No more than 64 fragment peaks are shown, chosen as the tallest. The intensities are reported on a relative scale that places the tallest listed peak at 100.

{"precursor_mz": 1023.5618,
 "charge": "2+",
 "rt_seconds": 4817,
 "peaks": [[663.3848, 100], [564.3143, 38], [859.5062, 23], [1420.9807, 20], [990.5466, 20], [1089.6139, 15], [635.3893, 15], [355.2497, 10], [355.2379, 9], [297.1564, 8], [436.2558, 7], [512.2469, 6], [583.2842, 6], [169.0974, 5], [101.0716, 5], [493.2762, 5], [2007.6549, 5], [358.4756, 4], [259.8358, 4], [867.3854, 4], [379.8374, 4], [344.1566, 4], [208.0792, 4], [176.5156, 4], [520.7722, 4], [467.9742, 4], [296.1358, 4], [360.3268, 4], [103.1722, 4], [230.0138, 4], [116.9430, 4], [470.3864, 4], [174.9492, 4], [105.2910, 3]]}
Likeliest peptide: [+304.2071]-MGAVPVMVPAQSQAGSLV 0.90
Modifications: a TMTpro tag on the N-terminus
Elemental formula: C83[13C]7H153N21[15N]2O26S2
Calculated mass: 2045.0974 Da
Share of listed intensity explained: 71%
Bond coverage: 7 of 17
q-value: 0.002
From protein: Endothelial cell-selective adhesion molecule (Esam, Q925F2)
Position in protein: 377-394
Species: Mus musculus
Order not fixed by the main ion series: P5-V6, P9-V18
Ions assigned:
| m/z | ion |
|---|---|
| 101.0716 | Imm-Q |
| 169.0974 | int. PA |
| 297.1564 | int. PAQ |
| 344.1566 | int. QSQ |
| 436.2558 | b1 |
| 493.2762 | b2 |
| 512.2469 | int. PAQSQ |
| 564.3143 | b3 |
| 583.2842 | int. PAQSQA |
| 635.3893 | a4 |
| 663.3848 | b4 |
| 859.5062 | b6 |
| 990.5466 | b7 |
| 1089.6139 | b8 |

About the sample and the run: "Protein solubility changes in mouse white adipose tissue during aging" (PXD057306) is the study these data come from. The biological source of the sample is Mus musculus. Experimental condition: run type: fraction series; material: white adipose tissue; fraction: basic pH reverse phase fraction 40. Protein cleavage by trypsin. Acquisition: HCD on Q Exactive HF.